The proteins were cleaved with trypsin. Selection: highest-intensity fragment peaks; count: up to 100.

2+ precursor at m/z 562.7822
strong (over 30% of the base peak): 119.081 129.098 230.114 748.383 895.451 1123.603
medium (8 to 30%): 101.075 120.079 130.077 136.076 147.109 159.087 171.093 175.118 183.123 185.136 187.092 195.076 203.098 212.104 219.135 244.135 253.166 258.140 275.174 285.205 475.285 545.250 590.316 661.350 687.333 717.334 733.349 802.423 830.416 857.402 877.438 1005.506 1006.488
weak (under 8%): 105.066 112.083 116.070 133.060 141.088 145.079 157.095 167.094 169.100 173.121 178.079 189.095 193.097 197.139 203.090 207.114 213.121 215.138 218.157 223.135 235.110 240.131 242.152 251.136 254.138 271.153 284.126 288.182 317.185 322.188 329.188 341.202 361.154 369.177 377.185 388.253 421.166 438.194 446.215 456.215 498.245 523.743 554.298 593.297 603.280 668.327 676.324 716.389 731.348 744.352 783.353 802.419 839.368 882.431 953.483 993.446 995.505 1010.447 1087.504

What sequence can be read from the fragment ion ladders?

The precursor sits at m/z 562.7822 with charge 2+, so the neutral mass is 1123.550 Da.

Series: y; read from: C-terminus; start: water plus a proton (19.018):
y2 275.174: +256.156 = perhaps K + Q (order unknown)
y3 388.253: +113.079 = L/I
y4 475.285: +87.032 = S
y5 590.316: +115.031 = D
y6 661.350: +71.034 = A
y7 748.383: +87.033 = S
y8 895.451: +147.068 = F
From the final y ion to the whole peptide (MH+): 229.11 = perhaps Q + T (order unknown)

b series, read from the N-terminus, beginning at a proton (1.007):
b2 230.114: +229.107 = perhaps Q + T (order unknown)
b3 377.185: +147.071 = F

So far the sequence reads <gap 229.107>FSADSL<gap 256.156>, with masses in place of the unread parts. L = Leu or Ile.

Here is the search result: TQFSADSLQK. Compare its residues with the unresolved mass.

Gap 229.107 -> TQ (229.106)
Gap 256.156 -> QK (256.154)
Calculated mass 1123.551 Da; observed 1123.550 Da.

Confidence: 99%
Assigned peaks: {"275.174": "y2", "388.253": "y3", "475.285": "y4", "590.316": "y5", "661.350": "y6", "748.383": "y7", "895.451": "y8", "230.114": "b2", "377.185": "b3", "258.140": "y2-NH3", "731.348": "y7-NH3", "877.438": "y8-H2O", "1005.506": "y9-H2O", "1006.488": "y9-NH3", "212.104": "b2-H2O", "120.079": "imm(F)"}